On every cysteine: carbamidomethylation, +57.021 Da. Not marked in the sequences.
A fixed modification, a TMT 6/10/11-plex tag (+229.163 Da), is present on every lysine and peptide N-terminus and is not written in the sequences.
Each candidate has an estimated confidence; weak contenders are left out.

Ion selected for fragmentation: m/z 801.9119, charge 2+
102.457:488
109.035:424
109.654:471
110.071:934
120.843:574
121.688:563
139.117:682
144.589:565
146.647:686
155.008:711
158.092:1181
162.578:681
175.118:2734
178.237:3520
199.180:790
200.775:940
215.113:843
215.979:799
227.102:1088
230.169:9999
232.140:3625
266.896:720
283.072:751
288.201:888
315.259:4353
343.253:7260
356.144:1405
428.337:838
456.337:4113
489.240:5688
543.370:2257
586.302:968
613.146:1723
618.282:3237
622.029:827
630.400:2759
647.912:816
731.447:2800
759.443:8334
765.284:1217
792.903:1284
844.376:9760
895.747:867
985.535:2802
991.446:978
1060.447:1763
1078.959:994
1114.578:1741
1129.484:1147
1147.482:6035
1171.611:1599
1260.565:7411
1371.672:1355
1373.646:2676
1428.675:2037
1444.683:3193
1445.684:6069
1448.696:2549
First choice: LLSSEPEEGAEGR
ID confidence: near certain
Modified residues: only the fixed ones; Monoisotopic mass: 1601.8100 Da; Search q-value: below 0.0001; Taxon: Felis catus; Measured neutral mass: 1601.809 Da
Ion assignments: y1-NH3 (158.092), y1 (175.118), y2-NH3 (215.113), EP internal (227.102), cleaved tag (230.169), y2 (232.140), a1 (315.259), b1 (343.253), EPE internal (356.144), a2 (428.337), b2 (456.337), y5 (489.240), b3 (543.370), y6 (618.282), b4 (630.400), a5 (731.447), b5 (759.443), precursor-H2O++ (792.903), y8 (844.376), b7 (985.535), y10 (1060.447), b8 (1114.578), y11 (1147.482), b9 (1171.611), y12 (1260.565), b11 (1371.672)

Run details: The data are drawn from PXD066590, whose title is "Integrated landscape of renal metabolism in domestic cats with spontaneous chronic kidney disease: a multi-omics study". The specimen is from Felis catus. Experimental condition: material: kidney cortex. Digestion was done with trypsin. Mass spectrometer used: Orbitrap Fusion Lumos.